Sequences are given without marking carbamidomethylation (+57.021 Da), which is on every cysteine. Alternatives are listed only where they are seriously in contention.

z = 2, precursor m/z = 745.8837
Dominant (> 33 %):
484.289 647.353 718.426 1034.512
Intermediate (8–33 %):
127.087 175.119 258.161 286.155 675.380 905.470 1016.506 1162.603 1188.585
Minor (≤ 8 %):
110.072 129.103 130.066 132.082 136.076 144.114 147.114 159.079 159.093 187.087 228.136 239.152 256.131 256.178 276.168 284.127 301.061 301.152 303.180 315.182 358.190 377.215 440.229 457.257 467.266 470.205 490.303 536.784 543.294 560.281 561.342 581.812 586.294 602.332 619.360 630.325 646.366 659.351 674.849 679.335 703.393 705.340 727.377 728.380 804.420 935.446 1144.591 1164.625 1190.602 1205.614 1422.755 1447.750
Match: VWK(+43.01)ETENALTTR
Assignment confidence: likely
Lower-ranked matches: (+43.01)-VWKETENALTTR - unlikely
The site of the modification is ambiguous.
Labelled peaks (top candidate):
y1	175.119
y2	276.168
y3	377.215
y4	490.303
y5	561.342
y6	675.380
y7	804.420
y8	905.470
y9	1034.512
y10	1205.614
b2	286.155
b3	457.257
b4	586.294
y9-H2O	1016.506
y10-NH3	1188.585
b3-NH3	440.229
a2	258.161
imm. W	159.093

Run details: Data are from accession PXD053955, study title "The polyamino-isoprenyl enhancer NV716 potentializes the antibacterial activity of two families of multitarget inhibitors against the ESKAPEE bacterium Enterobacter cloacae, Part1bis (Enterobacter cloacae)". Origin (species): Enterobacter cloacae. Experimental condition: strain: ATCC 23355; material: cell lysate; extract: streptavidin enrichment of click-labelled proteins. Proteins were cut into peptides with trypsin. For these measurements the instrument was Q Exactive Plus. Processing: isotope clusters collapsed and converted to charge 1; other peaks left as measured.